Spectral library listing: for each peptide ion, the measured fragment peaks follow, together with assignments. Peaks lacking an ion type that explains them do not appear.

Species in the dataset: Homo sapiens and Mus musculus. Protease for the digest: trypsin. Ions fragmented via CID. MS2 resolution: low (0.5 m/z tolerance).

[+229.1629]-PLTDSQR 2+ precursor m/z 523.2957
[175.0,6] <y1> / [373.2,3] <y3-NH3> / [390.3,84] <y3> / [391.2,3] <y3 isotope> / [412.4,2] <a2> /
[440.3,8] <b2> / [488.3,3] <y4-NH3> / [505.3,3] <y4> / [514.4,14] <prec-H2O^2+> / [541.4,5] <b3> /
[606.2,4] <y5> / [656.4,100] <b4> / [657.3,7] <b4 isotope> / [719.2,2] <y6> / [743.3,6] <b5> /
[871.4,11] <b6>
P(correct): 99%

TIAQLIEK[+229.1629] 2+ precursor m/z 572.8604
[187.2,4] <a2> / [215.1,11] <b2> / [376.2,75] <y1> / [377.3,4] <y1 isotope> / [414.3,4] <b4> /
[430.5,9] <y5^2+> / [465.7,39] <y6^2+> / [505.3,100] <y2> / [506.2,12] <y2 isotope> / [527.4,39] <b5> /
[618.4,78] <y3> / [622.4,39] <b6-H2O> / [640.4,45] <b6> / [731.4,28] <y4> / [769.5,47] <b7> /
[930.5,9] <y6>
P(correct): 99%

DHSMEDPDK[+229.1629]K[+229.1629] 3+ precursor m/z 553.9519
[253.2,21] <b2> / [322.2,8] <b3-H2O> / [340.1,4] <b3> / [367.3,17] <y2^2+> / [453.1,3] <b4-H2O> /
[471.3,2] <b4> / [473.4,100] <y4^2+> / [515.6,13] <y9^3+> / [530.9,13] <y5^2+> / [548.0,31] <prec-H2O^3+> /
[595.5,14] <y6^2+> / [600.1,3] <b5> / [660.8,34] <y7^2+> / [695.5,8] <y8-H2O^2+> / [697.2,10] <b6-H2O> /
[698.2,2] <b6-H2O isotope> / [704.4,77] <y8^2+> / [715.2,20] <b6> / [716.1,2] <b6 isotope>
P(correct): 99%